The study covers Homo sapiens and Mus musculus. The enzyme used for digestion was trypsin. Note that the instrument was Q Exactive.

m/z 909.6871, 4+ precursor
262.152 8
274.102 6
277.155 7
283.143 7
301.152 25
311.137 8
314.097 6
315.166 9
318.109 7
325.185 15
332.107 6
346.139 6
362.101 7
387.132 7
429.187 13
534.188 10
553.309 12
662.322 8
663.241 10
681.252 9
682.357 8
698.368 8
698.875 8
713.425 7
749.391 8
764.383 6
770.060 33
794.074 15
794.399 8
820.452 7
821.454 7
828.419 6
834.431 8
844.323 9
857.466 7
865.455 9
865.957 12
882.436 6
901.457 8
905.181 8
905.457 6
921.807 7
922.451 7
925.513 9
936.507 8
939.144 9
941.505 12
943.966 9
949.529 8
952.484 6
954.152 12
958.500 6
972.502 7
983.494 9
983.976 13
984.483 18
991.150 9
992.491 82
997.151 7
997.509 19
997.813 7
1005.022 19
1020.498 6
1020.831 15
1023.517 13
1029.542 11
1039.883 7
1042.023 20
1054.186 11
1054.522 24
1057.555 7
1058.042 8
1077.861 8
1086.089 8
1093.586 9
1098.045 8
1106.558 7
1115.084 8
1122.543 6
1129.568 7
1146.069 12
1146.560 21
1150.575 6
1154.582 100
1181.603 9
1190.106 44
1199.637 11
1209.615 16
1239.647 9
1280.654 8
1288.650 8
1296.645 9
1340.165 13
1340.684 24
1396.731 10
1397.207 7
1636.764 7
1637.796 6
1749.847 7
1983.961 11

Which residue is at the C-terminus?
The residue is arginine (R).

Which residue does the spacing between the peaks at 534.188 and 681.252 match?
The spacing of 147.064 matches phenylalanine (F), whose residue mass is 147.068.

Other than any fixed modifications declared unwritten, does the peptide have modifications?
None to report.

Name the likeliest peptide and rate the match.
AMDDTFYLSNVAPQVPHLNQNAWNNLEKYSR (confidence 0.99)

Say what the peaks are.
1154.582: y(19)++
992.491: y(16)++
1190.106: y(20)++
770.060: y(19)+++
301.152: internal-SNV
1042.023: y(17)++
984.483: y(16)-NH3++ isotope
1209.615: y(9)
325.185: internal-PQV
983.976: y(16)-NH3++
1340.165: y(23)++
1023.517: y(8)
1146.069: y(19)-NH3++
553.309: y(4)
1983.961: y(16)
1396.731: y(24)++
534.188: b(5)
663.241: b(6)-H2O
983.494: y(16)-H2O++
315.166: internal-LSN
1296.645: y(22)++
1181.603: y(20)-NH3++
1239.647: y(21)++
943.966: y(15)++
681.252: b(6)
844.323: b(7)
1280.654: y(10)
262.152: y(2)
311.137: internal-FY
905.181: prec-H2O++++
682.357: y(5)
362.101: internal-MDD
283.143: internal-FY-CO
277.155: y(4)++
1749.847: b(16)
318.109: b(3)
1636.764: y(13)
332.107: internal-DDT
314.097: internal-DDT-H2O

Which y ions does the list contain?
y2, y4, y5, y8, y9, y10, y13, y15, y16, y17, y19, y20, y21, y22, y23 and y24.

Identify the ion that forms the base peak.
It is y(19)++ at m/z 1154.582: the last 19 residues (PQVPHLNQNAWNNLEKYSR), charge 2+.

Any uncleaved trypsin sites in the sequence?
Missed cleavages: 1; C-terminal to K28.

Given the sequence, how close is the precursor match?
Referenced to the computed m/z of 909.6889, the error is -1.9 ppm.